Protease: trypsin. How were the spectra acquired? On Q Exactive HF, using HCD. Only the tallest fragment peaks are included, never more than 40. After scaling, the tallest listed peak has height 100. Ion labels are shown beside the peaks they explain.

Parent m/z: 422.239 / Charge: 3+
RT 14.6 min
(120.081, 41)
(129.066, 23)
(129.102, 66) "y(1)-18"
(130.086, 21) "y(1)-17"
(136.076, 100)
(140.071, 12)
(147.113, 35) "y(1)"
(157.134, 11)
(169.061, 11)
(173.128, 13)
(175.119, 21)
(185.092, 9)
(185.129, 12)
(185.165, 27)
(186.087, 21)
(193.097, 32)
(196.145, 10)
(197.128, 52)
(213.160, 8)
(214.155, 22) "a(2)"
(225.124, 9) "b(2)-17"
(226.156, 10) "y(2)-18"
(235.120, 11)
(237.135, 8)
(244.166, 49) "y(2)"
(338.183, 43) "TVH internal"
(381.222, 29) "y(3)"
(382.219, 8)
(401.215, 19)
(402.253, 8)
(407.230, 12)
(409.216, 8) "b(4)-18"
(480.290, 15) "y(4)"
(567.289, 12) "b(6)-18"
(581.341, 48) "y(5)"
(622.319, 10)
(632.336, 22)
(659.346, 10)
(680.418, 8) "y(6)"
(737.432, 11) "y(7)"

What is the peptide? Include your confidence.
QIGQTGVTVHPK
How sure: firm

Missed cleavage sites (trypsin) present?
Missed sites: 0.

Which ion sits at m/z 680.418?
m/z 680.418 is assigned as y(6), that is, the last 6 residues (VTVHPK), charge 1+.

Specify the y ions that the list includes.
y1, y2, y3, y4, y5, y6 and y7.